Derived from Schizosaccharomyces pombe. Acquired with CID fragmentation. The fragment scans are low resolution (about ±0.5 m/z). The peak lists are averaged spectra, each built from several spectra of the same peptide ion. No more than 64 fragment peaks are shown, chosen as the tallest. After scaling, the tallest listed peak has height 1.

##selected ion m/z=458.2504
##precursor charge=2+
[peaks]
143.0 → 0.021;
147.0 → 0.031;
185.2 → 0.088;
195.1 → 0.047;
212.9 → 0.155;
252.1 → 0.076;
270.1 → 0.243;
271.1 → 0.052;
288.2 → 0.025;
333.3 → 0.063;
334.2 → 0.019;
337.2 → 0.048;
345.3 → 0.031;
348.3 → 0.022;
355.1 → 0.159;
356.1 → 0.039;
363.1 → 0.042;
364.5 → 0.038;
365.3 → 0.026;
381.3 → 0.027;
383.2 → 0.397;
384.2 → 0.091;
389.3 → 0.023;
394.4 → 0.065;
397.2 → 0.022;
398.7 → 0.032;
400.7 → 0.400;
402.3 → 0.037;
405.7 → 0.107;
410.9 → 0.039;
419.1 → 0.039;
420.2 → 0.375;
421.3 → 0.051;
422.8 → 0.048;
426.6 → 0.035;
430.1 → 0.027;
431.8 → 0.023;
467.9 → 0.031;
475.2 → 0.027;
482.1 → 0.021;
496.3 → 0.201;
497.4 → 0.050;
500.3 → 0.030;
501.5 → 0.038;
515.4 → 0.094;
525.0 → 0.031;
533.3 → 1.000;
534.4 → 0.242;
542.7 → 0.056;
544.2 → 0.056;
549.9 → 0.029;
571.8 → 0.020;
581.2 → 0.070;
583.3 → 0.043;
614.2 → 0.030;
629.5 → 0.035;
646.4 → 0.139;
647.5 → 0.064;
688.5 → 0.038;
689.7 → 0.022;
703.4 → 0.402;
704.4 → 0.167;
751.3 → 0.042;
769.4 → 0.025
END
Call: DPGLLSWK
How sure: near certain
Alternative assignments: none close
PTMs: none | Calculated mass: 914.4862 Da | Bond coverage: 7 of 7 | Protein: Multisite-specific tRNA:(cytosine-C(5))-methyltransferase trm4b (trm4b, O13935) | Residues whose order the peaks leave open: none
Assignments: 533.3 y4, 703.4 y6, 400.7 y7++, 383.2 b4, 420.2 y3, 270.1 b3, 534.4 y4 iso1, 496.3 b5, 704.4 y6 iso1, 212.9 b2, 646.4 y5, 384.2 b4 iso1, 185.2 a2, 252.1 b3-H2O, 647.5 y5 iso1, 333.3 y2, 421.3 y3 iso1, 497.4 b5 iso1, 195.1 b2-H2O, 583.3 b6, 751.3 b7-H2O, 402.3 y3-H2O, 769.4 b7